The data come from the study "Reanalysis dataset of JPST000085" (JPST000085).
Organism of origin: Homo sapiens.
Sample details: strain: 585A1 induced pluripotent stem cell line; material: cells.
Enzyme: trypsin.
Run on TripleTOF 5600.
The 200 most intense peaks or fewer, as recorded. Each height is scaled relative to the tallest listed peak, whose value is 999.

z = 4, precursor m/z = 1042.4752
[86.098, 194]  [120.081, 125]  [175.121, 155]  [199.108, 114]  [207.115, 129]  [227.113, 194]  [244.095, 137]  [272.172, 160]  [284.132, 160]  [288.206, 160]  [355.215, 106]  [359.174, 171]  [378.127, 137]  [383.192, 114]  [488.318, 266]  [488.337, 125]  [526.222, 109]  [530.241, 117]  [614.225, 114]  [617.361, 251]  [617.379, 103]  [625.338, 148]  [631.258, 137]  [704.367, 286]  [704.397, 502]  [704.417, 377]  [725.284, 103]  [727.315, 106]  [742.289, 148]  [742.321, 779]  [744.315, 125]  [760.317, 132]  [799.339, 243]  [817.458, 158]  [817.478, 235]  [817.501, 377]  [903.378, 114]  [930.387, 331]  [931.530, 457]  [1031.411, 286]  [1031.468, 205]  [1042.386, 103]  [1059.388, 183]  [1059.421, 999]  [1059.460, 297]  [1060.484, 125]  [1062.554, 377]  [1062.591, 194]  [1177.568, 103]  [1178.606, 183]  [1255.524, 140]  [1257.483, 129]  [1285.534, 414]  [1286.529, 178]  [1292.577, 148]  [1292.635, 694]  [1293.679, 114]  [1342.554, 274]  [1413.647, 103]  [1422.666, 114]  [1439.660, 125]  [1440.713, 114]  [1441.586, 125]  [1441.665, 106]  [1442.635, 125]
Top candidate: SRDNGPDGMEPEGVIESNWNEIVDSFDDMNLSESLLR (confident)
Mods: none | Calculated monoisotopic mass: 4165.8481 Da | Precursor mass error: +5.7 ppm | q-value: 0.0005 | From protein: Eukaryotic initiation factor 4A-I (EIF4A1, P60842) | Position in protein: 9-45
Explained peaks: [(86.098, "immonium L/I"), (120.081, "immonium F"), (175.121, "y1"), (227.113, "b2-NH3"), (244.095, "NE internal"), (288.206, "y2"), (359.174, "b3"), (383.192, "PEGV internal"), (488.318, "y4"), (530.241, "b5"), (617.361, "y5"), (704.397, "y6"), (725.284, "b7-NH3"), (742.321, "b7"), (799.339, "b8"), (817.478, "y7"), (930.387, "b9"), (931.530, "y8"), (1059.421, "b10"), (1062.554, "y9"), (1177.568, "y10"), (1285.534, "b12"), (1286.529, "b12 M+1"), (1292.635, "y11"), (1342.554, "b13"), (1422.666, "y12-NH3"), (1439.660, "y12"), (1441.586, "b14"), (1441.665, "y25 2+")]